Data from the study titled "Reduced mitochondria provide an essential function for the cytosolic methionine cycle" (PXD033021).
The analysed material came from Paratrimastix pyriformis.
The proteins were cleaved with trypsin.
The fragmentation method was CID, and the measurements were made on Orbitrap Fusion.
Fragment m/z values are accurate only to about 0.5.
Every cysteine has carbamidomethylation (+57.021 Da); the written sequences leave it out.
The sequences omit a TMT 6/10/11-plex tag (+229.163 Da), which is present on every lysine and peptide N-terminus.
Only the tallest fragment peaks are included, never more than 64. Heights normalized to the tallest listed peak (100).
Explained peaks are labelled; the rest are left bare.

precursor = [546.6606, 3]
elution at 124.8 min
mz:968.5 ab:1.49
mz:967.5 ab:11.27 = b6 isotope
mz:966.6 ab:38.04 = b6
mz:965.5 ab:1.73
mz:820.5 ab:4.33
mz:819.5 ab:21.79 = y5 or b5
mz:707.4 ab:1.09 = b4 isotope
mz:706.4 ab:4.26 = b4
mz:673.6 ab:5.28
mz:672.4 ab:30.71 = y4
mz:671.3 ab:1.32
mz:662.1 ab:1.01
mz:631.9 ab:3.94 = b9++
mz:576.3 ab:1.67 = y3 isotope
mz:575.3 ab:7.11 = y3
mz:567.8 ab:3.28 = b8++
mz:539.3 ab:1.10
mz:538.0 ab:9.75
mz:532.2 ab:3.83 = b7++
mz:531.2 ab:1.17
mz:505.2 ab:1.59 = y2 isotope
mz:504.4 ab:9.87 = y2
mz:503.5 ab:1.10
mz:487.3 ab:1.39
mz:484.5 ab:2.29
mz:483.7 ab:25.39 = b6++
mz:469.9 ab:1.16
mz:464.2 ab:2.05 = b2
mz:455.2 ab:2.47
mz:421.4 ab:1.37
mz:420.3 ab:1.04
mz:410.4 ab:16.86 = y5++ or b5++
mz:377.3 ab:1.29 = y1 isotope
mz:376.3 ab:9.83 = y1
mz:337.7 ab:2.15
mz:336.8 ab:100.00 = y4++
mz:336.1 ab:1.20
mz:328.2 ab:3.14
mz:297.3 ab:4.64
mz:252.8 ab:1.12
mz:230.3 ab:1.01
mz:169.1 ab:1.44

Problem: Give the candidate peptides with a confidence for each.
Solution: AYLELFPAQK (99%)

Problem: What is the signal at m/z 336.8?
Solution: The ion observed at m/z 336.8 is y4++. It represents the last 4 residues (PAQK), charge 2+.

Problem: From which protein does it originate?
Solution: Vps51 (PAPYR_5388, A0ABQ8UI03), residues 383 to 392.